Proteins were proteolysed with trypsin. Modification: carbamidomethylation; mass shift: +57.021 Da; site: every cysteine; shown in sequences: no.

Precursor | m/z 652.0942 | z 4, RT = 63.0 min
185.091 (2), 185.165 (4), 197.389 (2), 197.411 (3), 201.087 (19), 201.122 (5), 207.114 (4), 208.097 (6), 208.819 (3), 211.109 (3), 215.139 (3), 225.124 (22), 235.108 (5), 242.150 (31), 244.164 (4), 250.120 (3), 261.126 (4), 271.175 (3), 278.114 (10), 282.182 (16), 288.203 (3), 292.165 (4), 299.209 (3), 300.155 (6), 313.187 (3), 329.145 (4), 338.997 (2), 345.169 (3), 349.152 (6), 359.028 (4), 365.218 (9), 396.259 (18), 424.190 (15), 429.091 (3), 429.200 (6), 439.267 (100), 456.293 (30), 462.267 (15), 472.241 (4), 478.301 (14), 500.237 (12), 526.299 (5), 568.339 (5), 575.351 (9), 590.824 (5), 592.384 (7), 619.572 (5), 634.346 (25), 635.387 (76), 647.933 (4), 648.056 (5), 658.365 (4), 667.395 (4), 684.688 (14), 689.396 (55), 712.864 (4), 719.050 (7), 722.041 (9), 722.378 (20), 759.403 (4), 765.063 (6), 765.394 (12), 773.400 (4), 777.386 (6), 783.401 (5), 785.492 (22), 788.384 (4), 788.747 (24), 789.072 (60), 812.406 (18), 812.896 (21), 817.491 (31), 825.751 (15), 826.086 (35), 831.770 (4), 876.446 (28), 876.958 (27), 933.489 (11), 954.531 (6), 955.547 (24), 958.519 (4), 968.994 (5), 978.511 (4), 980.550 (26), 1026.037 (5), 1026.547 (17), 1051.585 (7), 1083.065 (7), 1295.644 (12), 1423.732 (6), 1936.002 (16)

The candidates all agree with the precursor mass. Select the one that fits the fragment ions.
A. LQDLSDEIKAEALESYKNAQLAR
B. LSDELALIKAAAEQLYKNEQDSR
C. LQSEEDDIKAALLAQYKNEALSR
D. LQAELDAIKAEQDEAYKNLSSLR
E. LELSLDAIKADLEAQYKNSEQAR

Choice D, LQAELDAIKAEQDEAYKNLSSLR. b and y ions matched to peaks: 2 for A, 1 for B, 2 for C, 21 for D and 0 for E.

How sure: 99%
Fragment assignments: b2-NH3 at 225.124, b2 at 242.150, y2-NH3 at 271.175, y2 at 288.203, int LDA at 300.155, b3 at 313.187, int QAE at 329.145, int AELD at 429.200, y4 at 462.267, y9²⁺ at 526.299, y5 at 575.351, y10²⁺ at 590.824, y6 at 689.396, y19³⁺ at 722.041, y19³⁺ isotope at 722.378, y20³⁺ at 765.063, y20³⁺ isotope at 765.394, b21³⁺ at 773.400, y21³⁺ at 788.747, y14²⁺ at 812.406, y7 at 817.491, y15²⁺ at 876.446, y8 at 980.550, y18²⁺ at 1026.037, y9 at 1051.585, y11 at 1295.644, y12 at 1423.732, y17 at 1936.002